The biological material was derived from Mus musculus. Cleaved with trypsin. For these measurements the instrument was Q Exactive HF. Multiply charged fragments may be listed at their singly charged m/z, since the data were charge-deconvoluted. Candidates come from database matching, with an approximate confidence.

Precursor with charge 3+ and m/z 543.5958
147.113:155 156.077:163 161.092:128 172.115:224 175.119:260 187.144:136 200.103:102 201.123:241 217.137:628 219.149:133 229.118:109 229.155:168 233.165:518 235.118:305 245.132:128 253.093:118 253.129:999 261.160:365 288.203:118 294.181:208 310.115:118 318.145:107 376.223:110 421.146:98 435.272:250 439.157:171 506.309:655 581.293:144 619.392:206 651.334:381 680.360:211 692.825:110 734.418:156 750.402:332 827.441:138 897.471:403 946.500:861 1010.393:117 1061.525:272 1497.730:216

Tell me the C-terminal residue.
Arginine, R.

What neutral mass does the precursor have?
1627.766 Da. Working: subtract the proton mass 1.00728 from the m/z, then multiply by 3.

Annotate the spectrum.
175.119 -> y1; 288.203 -> y2; 435.272 -> y3; 506.309 -> y4; 619.392 -> y5; 734.418 -> y6; 946.500 -> y8; 1061.525 -> y9; 692.825 -> y12^2; 1497.730 -> y13; 245.132 -> b2; 1010.393 -> b9; 217.137 -> a2; 310.115 -> internal-GHD; 439.157 -> internal-EGHD

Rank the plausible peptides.
MLEGHDPDDLAFLR
Assignment confidence: 99%

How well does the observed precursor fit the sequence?
theoretical_mz=543.5961; error=-0.5 ppm.

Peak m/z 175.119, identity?
Ion y1 is the peak at m/z 175.119: the last residue (R), charge 1+.

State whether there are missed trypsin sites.
Count: 0.